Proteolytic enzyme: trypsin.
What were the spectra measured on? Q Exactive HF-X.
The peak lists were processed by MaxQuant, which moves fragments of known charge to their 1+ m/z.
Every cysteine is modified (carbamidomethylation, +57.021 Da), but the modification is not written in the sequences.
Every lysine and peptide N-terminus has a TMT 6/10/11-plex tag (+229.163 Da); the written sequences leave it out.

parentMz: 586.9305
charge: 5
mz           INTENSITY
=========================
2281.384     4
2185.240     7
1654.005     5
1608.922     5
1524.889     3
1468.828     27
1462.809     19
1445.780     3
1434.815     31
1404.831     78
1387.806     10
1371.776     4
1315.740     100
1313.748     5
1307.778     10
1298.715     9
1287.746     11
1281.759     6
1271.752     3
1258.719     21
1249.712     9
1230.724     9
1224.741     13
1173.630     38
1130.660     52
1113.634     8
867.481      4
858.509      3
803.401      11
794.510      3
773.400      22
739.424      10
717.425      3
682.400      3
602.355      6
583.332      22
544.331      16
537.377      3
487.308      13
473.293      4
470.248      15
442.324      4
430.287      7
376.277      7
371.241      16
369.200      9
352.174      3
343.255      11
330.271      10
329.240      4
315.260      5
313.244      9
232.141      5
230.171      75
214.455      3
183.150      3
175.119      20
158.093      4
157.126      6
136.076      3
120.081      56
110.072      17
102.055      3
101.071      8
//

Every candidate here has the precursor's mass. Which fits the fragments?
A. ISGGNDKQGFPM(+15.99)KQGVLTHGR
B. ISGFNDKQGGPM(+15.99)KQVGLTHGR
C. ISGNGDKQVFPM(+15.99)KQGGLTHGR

A
Matched b and y ions stand at 20 for A, 14 for B and 11 for C.

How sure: 0.99
Ions assigned: 1315.740 [b9], 1404.831 [y11-CH4SO], 230.171 [intact tag], 120.081 [immonium F], 1130.660 [b7], 1434.815 [a10], 1468.828 [y11], 583.332 [y5], 773.400 [b6], 1258.719 [b8], 175.119 [y1], 1462.809 [b10], 110.072 [immonium H], 544.331 [b4], 470.248 [y4], 1224.741 [y9], 487.308 [b3], 343.255 [b1], 1287.746 [a9], 739.424 [y7], 1307.778 [y10-CH4SO], 1298.715 [b9-NH3], 1230.724 [a8], 369.200 [y3], 1113.634 [b7-NH3], 101.071 [immonium Q], 2185.240 [b15-CH4SO], 430.287 [b2], 602.355 [int. PM(+15.99)K], 315.260 [a1], 232.141 [y2], 1608.922 [y13-CH4SO], 867.481 [y8], 158.093 [y1-NH3], 473.293 [int. DK], 1371.776 [y10], 352.174 [y3-NH3], 682.400 [y6], 1445.780 [b10-NH3]